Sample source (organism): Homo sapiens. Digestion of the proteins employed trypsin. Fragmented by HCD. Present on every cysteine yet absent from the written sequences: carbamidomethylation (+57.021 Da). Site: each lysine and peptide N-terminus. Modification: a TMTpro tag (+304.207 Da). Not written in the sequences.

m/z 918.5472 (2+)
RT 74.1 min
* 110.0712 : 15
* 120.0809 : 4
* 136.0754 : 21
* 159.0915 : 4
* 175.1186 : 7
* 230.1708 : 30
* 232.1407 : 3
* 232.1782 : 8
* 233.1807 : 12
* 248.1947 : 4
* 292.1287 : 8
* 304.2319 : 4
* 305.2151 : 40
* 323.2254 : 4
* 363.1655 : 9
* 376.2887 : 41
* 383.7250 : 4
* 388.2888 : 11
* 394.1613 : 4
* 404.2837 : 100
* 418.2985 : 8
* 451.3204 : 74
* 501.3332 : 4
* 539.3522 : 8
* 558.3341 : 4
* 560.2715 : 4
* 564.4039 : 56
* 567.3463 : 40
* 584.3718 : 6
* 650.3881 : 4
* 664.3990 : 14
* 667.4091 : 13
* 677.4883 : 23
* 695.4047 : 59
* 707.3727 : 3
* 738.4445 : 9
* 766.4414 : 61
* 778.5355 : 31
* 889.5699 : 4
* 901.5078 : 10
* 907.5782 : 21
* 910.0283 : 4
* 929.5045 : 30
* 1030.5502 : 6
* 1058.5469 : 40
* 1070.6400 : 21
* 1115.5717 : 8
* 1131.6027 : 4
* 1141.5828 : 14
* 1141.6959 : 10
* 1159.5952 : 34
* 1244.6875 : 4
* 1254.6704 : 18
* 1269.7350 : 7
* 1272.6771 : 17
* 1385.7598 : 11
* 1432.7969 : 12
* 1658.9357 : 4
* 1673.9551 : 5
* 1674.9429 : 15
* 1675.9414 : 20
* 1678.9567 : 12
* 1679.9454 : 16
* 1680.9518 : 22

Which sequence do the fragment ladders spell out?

The precursor ion at m/z 918.5472 carries charge 2+, so its neutral mass is 1835.080 Da.

Reading the y ions from the C-terminus, with water plus a proton (19.018) as the start:
y1 451.3204: +432.3026 = K(+304.21)
y2 564.4039: +113.0835 = L/I
y3 677.4883: +113.0844 = L/I
y4 778.5355: +101.0472 = T
y5 907.5782: +129.0427 = E
y6 1070.6400: +163.0618 = Y
y8 1269.7350: +199.0950 = perhaps A + Q (order unknown)
y9 1432.7969: +163.0619 = Y
Between the last y ion and the whole peptide (MH+): 403.29 = V with the terminal +304.21

b series, read from the N-terminus, starting from a proton (1.007):
b1 404.2837: +403.2764 = V with the terminal +304.21
b2 567.3463: +163.0626 = Y
b3 695.4047: +128.0584 = Q
b4 766.4414: +71.0367 = A
b5 929.5045: +163.0631 = Y
b6 1058.5469: +129.0424 = E
b7 1159.5952: +101.0483 = T
b8 1272.6771: +113.0819 = L/I
b9 1385.7598: +113.0827 = L/I
End of the b ladder to MH+ - H2O: 432.32 = K(+304.21)

We match the spectrum to VYQAYETILK, calculated mass 1835.069 Da. The steps do not tell L from I, so the letters chosen there are not shown by the ladders.

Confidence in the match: 99%
Assigned peaks:
* 451.3204 = y1
* 564.4039 = y2
* 677.4883 = y3
* 778.5355 = y4
* 907.5782 = y5
* 1070.6400 = y6
* 1269.7350 = y8
* 1432.7969 = y9
* 404.2837 = b1
* 567.3463 = b2
* 695.4047 = b3
* 766.4414 = b4
* 929.5045 = b5
* 1058.5469 = b6
* 1159.5952 = b7
* 1272.6771 = b8
* 1385.7598 = b9
* 889.5699 = y5-H2O
* 1141.5828 = b7-H2O
* 1254.6704 = b8-H2O
* 376.2887 = a1
* 539.3522 = a2
* 667.4091 = a3
* 738.4445 = a4
* 901.5078 = a5
* 1030.5502 = a6
* 1131.6027 = a7
* 1244.6875 = a8
* 910.0283 = precursor-NH3^2+
* 292.1287 = int YQ
* 363.1655 = int YQA
* 394.1613 = int YET
* 136.0754 = imm. Y
* 305.2151 = cleaved tag